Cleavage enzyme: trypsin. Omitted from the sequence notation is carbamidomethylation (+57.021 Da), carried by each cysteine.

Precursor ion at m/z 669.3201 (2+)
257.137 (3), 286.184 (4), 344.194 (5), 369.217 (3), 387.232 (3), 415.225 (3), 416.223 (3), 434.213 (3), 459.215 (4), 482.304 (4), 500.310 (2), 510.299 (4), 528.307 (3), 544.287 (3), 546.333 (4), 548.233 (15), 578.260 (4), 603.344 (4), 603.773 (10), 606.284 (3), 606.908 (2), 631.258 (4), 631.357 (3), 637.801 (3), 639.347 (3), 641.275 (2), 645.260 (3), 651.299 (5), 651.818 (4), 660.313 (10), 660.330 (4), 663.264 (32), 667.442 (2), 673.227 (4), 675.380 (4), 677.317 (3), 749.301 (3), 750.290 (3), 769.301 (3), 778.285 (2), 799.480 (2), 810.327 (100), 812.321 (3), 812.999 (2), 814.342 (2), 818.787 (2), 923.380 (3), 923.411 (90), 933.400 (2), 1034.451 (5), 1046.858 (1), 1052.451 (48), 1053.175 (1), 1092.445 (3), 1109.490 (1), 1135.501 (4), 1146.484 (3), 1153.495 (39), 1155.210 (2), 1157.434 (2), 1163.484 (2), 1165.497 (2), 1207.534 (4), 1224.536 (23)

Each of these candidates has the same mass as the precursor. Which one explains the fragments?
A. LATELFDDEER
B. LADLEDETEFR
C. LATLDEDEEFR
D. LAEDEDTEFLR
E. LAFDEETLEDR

LATELFDDEER, choice A.

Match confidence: very strong
Fragment ions:
m/z 415.23: b4
m/z 500.31: a5
m/z 510.30: b5-H2O
m/z 528.31: b5
m/z 548.23: y4
m/z 603.77: y10-H2O(2+)
m/z 645.26: y5-H2O
m/z 660.31: precursor-H2O(2+)
m/z 663.26: y5
m/z 675.38: b6
m/z 810.33: y6
m/z 923.41: y7
m/z 1034.45: b9
m/z 1052.45: y8
m/z 1135.50: y9-H2O
m/z 1153.50: y9
m/z 1207.53: y10-NH3
m/z 1224.54: y10